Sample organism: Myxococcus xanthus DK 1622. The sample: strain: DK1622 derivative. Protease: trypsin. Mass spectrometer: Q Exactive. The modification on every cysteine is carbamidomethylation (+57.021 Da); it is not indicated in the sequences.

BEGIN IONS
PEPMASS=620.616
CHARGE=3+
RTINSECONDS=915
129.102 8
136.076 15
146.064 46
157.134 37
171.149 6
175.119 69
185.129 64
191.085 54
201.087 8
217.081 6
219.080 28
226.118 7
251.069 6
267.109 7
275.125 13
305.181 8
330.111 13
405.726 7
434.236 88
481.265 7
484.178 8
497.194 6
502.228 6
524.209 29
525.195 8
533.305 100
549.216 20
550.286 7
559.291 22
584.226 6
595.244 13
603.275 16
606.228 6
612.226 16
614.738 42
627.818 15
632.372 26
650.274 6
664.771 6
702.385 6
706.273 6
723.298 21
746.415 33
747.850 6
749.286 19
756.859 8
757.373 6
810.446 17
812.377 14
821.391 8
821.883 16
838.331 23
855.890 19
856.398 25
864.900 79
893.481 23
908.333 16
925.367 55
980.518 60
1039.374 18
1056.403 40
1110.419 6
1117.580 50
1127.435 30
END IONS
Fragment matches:
- y1 +R, 175.119
- y4 +GTT, 434.236
- y5 +V, 533.305
- y6 +V, 632.372
- y7 +N, 746.415
- y8 +F, 893.481
- y9 +S, 980.518
- y10 +H, 1117.580
- y10++, 559.291
- y11++ +H, 627.818
- y13++ +EE, 756.859
- y14++ +E, 821.391
- y15++ +S, 864.900
- b2 +MS, 219.080
- b8++, 484.178
- b10++ +FN, 614.738
- y10-H2O++, 550.286
- y13-H2O++, 747.850
- y14-H2O++, 812.377
- y15-H2O++, 855.890
- b3-H2O, 330.111
- b10-NH3++, 606.228
- a2, 191.085
- int(SE), 217.081
- int(EH), 267.109
- int(HH), 275.125
- int(EEEH), 525.195
- y15-H2O++ isotope, 856.398
Putative IDs:
* MSEEEHHSFNVVGTTR, firm
Modifications: none | Monoisotopic mass: 1858.8268 Da | Share of listed intensity explained: 57% | Bonds covered: 12 of 15 | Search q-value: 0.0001 | Source protein: UDP-glucose 4-epimerase (MXAN_1947, Q1DAY8) | Residues: 78-93 | Taxon: Myxococcus xanthus | Residues the ladder does not order: G13-T15